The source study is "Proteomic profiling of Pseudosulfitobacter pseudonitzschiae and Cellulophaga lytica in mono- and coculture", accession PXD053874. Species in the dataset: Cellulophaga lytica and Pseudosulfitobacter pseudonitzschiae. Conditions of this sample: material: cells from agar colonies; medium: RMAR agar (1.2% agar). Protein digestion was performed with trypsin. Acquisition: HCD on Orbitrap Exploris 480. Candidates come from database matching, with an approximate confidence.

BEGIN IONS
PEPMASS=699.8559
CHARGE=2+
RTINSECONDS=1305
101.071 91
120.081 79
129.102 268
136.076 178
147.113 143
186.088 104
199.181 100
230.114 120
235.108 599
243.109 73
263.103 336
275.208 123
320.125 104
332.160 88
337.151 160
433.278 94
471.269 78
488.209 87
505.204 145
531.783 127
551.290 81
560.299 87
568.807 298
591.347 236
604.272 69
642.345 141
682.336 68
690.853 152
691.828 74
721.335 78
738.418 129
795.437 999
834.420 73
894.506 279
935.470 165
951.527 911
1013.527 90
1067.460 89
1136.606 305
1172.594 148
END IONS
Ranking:
#1 DFGQGVGFGTSAKK, confident
Modified residues: none; Elemental formula: C62H95N17O20; Share of listed intensity explained: 78%; Organism: Cellulophaga lytica
Peak labels:
| m/z | ion |
|---|---|
| 101.071 | immonium Q |
| 120.081 | immonium F |
| 129.102 | y1-H2O |
| 147.113 | y1 |
| 186.088 | int. GQ |
| 235.108 | a2 |
| 243.109 | int. GQG |
| 263.103 | b2 |
| 275.208 | y2 |
| 320.125 | b3 |
| 433.278 | y4 |
| 505.204 | b5 |
| 531.783 | y11-NH3++ |
| 560.299 | y12-NH3++ |
| 568.807 | y12++ |
| 591.347 | y6 |
| 604.272 | b6 |
| 642.345 | y13++ |
| 690.853 | precursor-H2O++ |
| 738.418 | y7 |
| 795.437 | y8 |
| 894.506 | y9 |
| 951.527 | y10 |
| 1136.606 | y12 |